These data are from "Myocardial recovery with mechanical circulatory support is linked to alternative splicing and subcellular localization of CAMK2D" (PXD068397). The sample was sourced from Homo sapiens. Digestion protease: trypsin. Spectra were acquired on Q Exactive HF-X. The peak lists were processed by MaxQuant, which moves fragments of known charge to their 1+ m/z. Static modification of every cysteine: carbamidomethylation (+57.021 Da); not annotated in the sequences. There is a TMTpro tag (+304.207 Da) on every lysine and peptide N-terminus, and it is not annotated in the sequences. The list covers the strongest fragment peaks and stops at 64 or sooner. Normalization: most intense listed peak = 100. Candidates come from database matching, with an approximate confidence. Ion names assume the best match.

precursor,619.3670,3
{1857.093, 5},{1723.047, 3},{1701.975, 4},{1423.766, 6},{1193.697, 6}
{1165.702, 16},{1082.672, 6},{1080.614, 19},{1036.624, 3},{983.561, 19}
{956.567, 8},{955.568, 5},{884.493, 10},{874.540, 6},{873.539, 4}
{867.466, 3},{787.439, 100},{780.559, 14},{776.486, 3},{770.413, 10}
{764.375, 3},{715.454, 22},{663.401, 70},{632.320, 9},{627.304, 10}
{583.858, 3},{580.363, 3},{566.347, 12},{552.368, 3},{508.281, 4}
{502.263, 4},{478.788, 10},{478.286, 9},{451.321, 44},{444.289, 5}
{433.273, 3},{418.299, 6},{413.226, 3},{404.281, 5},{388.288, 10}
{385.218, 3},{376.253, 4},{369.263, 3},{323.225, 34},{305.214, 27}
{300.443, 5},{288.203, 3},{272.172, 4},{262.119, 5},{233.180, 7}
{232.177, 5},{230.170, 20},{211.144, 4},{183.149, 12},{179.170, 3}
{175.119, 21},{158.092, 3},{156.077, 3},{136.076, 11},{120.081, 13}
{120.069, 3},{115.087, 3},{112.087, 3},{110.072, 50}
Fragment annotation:
- y1 +K, 451.321
- y2 +D, 566.347
- y3 +P, 663.401
- y4 +I, 776.486
- y5 +P, 873.539
- b4, 787.439
- b5 +P, 884.493
- b6 +V, 983.561
- b7 +P, 1080.614
- b8 +I, 1193.697
- b4-17, 770.413
- b4-18^2, 385.218
- b5-17, 867.466
- a6, 955.568
- a8, 1165.702
- internal PI-28, 183.149
- internal PI, 211.144
- imm R-17, 112.087
- tag ion, 305.214
Ranked matches:
  RPNDPVPIPDK: 0.99
Calculated monoisotopic mass: 1855.0813 Da
Precursor mass error: -1.1 ppm
Share of listed intensity explained: 50%
Protein match: Sin3 histone deacetylase corepressor complex component SDS3 (SUDS3, Q9H7L9)
Species: Homo sapiens
Order not fixed by the main ion series: R1-D4